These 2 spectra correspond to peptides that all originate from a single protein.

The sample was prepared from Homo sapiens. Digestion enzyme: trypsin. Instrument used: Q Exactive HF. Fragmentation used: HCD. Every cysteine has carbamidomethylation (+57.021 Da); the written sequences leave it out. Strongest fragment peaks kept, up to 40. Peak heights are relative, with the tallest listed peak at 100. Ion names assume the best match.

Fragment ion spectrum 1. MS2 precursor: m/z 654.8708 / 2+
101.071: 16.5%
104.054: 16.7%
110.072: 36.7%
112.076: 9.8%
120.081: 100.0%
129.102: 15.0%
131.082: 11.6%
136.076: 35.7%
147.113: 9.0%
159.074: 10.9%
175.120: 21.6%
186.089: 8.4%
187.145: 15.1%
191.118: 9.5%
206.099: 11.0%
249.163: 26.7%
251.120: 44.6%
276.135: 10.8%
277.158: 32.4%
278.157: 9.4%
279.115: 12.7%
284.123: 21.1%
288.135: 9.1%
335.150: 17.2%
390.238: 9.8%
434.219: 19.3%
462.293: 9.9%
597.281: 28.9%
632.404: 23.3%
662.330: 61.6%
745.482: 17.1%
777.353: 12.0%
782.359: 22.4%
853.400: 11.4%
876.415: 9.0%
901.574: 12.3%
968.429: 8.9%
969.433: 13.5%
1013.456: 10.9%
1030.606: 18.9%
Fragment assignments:
  104.054 imm(M)
  120.081 imm(F)
  129.102 y1-H2O
  147.113 y1
  251.120 a2
  279.115 b2
  462.293 y4
  632.404 y6
  745.482 y7
  901.574 y8
  1030.606 y9
Putative peptide: MFEK[Formyl]LGITTIK
Confidence in the match: 90%
Other contenders: none in contention

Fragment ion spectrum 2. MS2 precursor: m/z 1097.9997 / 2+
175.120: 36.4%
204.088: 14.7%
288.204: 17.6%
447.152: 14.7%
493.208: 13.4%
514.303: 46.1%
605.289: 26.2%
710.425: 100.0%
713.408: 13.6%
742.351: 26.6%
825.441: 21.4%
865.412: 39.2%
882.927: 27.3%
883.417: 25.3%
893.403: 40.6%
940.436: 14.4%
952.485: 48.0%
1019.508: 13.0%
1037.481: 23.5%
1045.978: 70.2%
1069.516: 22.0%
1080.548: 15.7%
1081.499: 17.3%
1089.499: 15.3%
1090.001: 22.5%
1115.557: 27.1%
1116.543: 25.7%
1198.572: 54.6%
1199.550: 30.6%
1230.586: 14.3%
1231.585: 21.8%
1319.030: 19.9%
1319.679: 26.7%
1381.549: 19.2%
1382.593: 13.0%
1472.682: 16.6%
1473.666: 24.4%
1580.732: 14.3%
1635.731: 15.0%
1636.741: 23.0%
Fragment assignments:
  175.120 y1
  447.152 b4
  605.289 y5
  742.351 y6
  952.485 y8
  1115.557 y9
  1230.586 y10
  1472.682 y12
  1635.731 y13
  1636.741 y13 13C
Putative peptide: MADELYNQDYPIHSVEDR
Confidence in the match: 99%
Other contenders: none in contention

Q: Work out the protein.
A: Glycine amidinotransferase, mitochondrial (GATM, P50440).

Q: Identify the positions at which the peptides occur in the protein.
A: MADELYNQDYPIHSVEDR (218-235), MFEKLGITTIK (382-392).

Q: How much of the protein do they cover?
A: covered=29; length=423 residues; coverage=7%